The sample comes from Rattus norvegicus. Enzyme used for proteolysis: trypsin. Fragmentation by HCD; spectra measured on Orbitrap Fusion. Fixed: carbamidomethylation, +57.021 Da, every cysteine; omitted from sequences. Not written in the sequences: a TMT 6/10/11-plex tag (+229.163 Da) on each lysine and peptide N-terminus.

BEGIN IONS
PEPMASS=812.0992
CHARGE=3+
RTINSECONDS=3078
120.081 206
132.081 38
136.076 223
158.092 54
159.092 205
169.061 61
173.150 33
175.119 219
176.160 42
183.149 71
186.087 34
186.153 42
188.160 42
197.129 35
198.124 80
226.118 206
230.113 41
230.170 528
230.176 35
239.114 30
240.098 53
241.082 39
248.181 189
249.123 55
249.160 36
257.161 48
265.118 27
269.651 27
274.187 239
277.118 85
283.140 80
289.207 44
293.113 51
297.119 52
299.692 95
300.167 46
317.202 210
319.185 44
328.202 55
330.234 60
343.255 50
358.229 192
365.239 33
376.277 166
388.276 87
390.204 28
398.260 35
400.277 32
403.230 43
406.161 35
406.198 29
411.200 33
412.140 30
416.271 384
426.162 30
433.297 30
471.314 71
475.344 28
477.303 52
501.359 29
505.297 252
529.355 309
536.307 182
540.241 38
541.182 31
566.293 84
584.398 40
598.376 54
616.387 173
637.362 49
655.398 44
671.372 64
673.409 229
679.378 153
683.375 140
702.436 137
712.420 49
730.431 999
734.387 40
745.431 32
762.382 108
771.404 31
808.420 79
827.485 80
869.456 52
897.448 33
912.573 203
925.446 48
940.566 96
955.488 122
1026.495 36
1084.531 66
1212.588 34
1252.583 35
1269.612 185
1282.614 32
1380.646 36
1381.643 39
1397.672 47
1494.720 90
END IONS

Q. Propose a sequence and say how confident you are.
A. {"SVLSGGPLPQGQEFELYEVR": "firm, 99%"}

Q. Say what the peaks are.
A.
y1: 175.119
y2: 274.187
y3: 403.230
y4: 566.293
y5: 679.378
y6: 808.420
y7: 955.488
y8: 1084.531
y9: 1212.588
y10: 1269.612
y11: 1397.672
y12: 1494.720
b1: 317.202
b2: 416.271
b3: 529.355
b4: 616.387
b5: 673.409
b6: 730.431
b7: 827.485
b8: 940.566
y1-NH3: 158.092
y2-NH3: 257.161
y10-NH3: 1252.583
y11-NH3: 1380.646
b2-H2O: 398.260
b4-H2O: 598.376
b5-H2O: 655.398
b6-H2O: 712.420
a1: 289.207
a2: 388.276
a3: 501.359
a6: 702.436
a8: 912.573
int QG: 186.087
int PQ-CO: 198.124
int PQ: 226.118
int EF-CO: 249.123
int YE-CO: 265.118
int EF: 277.118
int PQG: 283.140
int YE: 293.113
int FEL: 390.204
int EFE: 406.161
int ELY: 406.198
int PQGQ: 411.200
int PQGQE: 540.241
imm. F: 120.081
imm. Y: 136.076
intact tag: 230.170
y11-NH3 isotope: 1381.643

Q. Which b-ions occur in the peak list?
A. b1, b2, b3, b4, b5, b6, b7 and b8.

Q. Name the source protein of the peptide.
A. Carbonic anhydrase-related protein (Ca8, Q5PPN4), residues 97 to 116.